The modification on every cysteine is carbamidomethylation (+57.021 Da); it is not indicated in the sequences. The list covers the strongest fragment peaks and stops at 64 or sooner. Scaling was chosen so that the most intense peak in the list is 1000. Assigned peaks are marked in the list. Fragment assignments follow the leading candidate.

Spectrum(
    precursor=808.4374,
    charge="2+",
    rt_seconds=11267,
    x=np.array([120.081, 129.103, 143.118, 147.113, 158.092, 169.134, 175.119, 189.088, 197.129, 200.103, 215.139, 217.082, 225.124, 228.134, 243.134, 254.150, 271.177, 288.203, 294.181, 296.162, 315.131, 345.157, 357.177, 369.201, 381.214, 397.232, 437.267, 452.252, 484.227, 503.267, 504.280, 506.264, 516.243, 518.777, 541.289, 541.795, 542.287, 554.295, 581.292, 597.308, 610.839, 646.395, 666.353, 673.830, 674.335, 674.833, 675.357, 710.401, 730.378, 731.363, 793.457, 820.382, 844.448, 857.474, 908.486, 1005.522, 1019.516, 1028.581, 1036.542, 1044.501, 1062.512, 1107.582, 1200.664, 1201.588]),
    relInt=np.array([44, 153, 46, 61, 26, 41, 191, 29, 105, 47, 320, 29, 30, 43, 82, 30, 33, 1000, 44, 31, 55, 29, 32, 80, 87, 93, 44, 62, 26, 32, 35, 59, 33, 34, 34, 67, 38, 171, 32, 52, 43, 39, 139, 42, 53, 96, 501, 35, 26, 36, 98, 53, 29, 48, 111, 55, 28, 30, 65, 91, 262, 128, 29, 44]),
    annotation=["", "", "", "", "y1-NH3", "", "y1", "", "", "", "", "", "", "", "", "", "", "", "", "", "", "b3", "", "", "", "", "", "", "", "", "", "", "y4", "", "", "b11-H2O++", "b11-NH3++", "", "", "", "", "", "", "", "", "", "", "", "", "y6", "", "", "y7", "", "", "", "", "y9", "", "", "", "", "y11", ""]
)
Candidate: LCAATAAILSKPEDR (fairly high, 90%)
Mods: only the fixed ones
Chemical formula: C68H118N20O23S
Monoisotopic mass: 1614.8399 Da
Matched intensity: 9%
Bonds covered: 7 of 14
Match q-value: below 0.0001
Measured neutral mass: 1614.860 Da

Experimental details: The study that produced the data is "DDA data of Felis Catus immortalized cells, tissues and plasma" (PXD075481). The sample material stems from Felis catus. Experimental condition: material: brain tissue; health: healthy. Peptides were generated by digestion with trypsin. Instrument used: Q Exactive HF. Fragmentation used: HCD.